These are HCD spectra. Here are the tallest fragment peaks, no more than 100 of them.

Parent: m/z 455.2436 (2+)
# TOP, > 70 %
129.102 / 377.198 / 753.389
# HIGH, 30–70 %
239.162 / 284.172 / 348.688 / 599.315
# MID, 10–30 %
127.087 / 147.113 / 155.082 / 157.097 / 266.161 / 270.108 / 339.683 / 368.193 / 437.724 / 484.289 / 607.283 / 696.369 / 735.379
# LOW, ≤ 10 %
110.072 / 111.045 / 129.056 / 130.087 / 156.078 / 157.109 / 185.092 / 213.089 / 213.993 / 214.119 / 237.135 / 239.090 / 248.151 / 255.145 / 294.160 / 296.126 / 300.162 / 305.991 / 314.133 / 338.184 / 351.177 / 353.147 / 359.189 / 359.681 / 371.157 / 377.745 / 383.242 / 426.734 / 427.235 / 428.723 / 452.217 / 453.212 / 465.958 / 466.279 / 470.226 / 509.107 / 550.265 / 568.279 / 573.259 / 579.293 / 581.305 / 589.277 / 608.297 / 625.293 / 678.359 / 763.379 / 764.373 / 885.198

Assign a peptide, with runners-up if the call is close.
GVGPDTVHK, secure

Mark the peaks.
- 129.102: a2
- 377.198: y7++
- 753.389: y7
- 348.688: y6++
- 599.315: y5
- 284.172: y2
- 157.097: b2
- 696.369: y6
- 484.289: y4
- 147.113: y1
- 127.087: int(GP-CO)
- 266.161: y2-H2O
- 339.683: y6-H2O++
- 270.108: int(GPD)
- 368.193: y7-H2O++
- 735.379: y7-H2O
- 155.082: int(GP)
- 110.072: immonium H
- 581.305: y5-H2O
- 214.119: b3
- 130.087: y1-NH3
- 383.242: y3
- 453.212: int(DTVH)
- 213.089: int(PD)
- 466.279: y4-H2O
- 550.265: int(PDTVH)
- 763.379: b8
- 300.162: y5++
- 237.135: int(VH)
- 314.133: int(PDT)
- 338.184: int(TVH)
- 678.359: y6-H2O
- 296.126: int(PDT-H2O)
- 185.092: int(PD-CO)
- 371.157: int(GPDT)
- 426.734: y8++

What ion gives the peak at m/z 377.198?
At m/z 377.198: y7++, corresponding to the last 7 residues (GPDTVHK), charge 2+.

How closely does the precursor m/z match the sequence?
Expected m/z 455.2431; deviation +1.2 ppm.

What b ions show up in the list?
b2, b3 and b8.